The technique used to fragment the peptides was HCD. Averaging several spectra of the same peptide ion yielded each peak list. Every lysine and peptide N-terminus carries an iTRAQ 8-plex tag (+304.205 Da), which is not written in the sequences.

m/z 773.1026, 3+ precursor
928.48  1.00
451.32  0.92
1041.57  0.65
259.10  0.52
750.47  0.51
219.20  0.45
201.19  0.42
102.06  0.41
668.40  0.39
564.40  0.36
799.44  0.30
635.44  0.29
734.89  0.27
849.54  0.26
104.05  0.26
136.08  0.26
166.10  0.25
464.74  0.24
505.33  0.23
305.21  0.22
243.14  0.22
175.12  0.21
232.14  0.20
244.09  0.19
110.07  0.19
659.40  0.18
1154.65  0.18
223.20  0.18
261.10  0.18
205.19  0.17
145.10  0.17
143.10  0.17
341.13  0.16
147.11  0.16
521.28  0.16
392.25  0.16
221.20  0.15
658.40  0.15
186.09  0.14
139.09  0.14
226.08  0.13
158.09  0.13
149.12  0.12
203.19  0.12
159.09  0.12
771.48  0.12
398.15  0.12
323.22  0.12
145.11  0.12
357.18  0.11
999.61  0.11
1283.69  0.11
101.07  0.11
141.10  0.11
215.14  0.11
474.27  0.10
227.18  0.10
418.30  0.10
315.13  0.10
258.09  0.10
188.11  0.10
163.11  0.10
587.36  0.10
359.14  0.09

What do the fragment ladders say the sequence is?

For the precursor at m/z 773.1026 in charge state 3+, the neutral mass is 2316.286 Da.

Starting from water plus a proton (19.018), the y series reads from the C-terminus:
y1 451.32: +432.30 = K(+304.21)
y2 564.40: +113.08 = L/I
y3 635.44: +71.04 = A
y4 750.47: +115.03 = D
y5 849.54: +99.07 = V
Step from the last y ion to MH+: 1467.75 = an unresolved gap

For the b series, read from the N-terminus and start from a proton (1.007):
b1 392.25: +391.24 = S with the terminal +304.21
b2 505.33: +113.08 = L/I
b3 668.40: +163.07 = Y
b4 799.44: +131.04 = M
b5 928.48: +129.04 = E
b6 1041.57: +113.09 = L/I
b7 1154.65: +113.08 = L/I
b8 1283.69: +129.04 = E

Given the precursor mass, the b ion at 1283.69 and the y ion at 849.54 break bonds that are 185.07 apart: a gap, perhaps A + N, or G + Q

Together the steps give SLYMELLE[185.07]VDALK, with each open stretch written as its mass. Mass does not tell L from I, so L stands for either.

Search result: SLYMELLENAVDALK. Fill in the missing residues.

185.07 = NA (calculated 185.080)
Whole peptide: calculated 2316.286 Da, measured 2316.286.

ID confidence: 0.99
Fragment matches:
m/z 928.48: b5
m/z 451.32: y1
m/z 1041.57: b6
m/z 750.47: y4
m/z 102.06: immonium E
m/z 668.40: b3
m/z 564.40: y2
m/z 799.44: b4
m/z 635.44: y3
m/z 849.54: y5
m/z 104.05: immonium M
m/z 136.08: immonium Y
m/z 505.33: b2
m/z 305.21: intact tag
m/z 243.14: internal EL
m/z 244.09: internal EN
m/z 1154.65: b7
m/z 392.25: b1
m/z 186.09: internal NA
m/z 226.08: internal EN-H2O
m/z 158.09: internal NA-CO
m/z 357.18: internal LEN
m/z 1283.69: b8
m/z 215.14: internal EL-CO
m/z 227.18: internal LL
m/z 315.13: internal ENA